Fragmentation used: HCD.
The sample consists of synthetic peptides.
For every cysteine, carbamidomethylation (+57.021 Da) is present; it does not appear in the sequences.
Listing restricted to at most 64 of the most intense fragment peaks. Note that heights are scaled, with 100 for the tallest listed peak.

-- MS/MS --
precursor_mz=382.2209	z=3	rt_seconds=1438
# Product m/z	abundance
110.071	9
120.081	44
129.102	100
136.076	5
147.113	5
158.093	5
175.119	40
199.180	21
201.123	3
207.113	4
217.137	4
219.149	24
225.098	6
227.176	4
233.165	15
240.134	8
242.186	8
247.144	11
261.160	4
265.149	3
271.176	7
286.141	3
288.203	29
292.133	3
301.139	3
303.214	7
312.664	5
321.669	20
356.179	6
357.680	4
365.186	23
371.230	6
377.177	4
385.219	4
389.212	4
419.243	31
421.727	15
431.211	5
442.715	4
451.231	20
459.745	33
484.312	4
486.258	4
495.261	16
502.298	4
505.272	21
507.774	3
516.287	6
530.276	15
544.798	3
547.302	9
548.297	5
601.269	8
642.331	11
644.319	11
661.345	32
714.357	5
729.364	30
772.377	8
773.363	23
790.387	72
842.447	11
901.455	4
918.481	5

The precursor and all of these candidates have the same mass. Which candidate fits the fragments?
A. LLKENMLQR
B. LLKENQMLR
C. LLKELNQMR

Option: B; peptide: LLKENQMLR. How many b and y ions does each candidate match? 9 for A, 11 for B and 8 for C.

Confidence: high
Explained peaks:
  175.119 y1
  288.203 y2
  419.243 y3
  547.302 y4
  661.345 y5
  790.387 y6
  918.481 y7
  459.745 y7^2
  516.287 y8^2
  227.176 b2
  484.312 b4
  158.093 y1-17
  271.176 y2-17
  530.276 y4-17
  644.319 y5-17
  772.377 y6-18
  773.363 y6-17
  901.455 y7-17
  451.231 y7-17^2
  507.774 y8-17^2
  199.180 a2
  242.186 int LK
  371.230 int LKE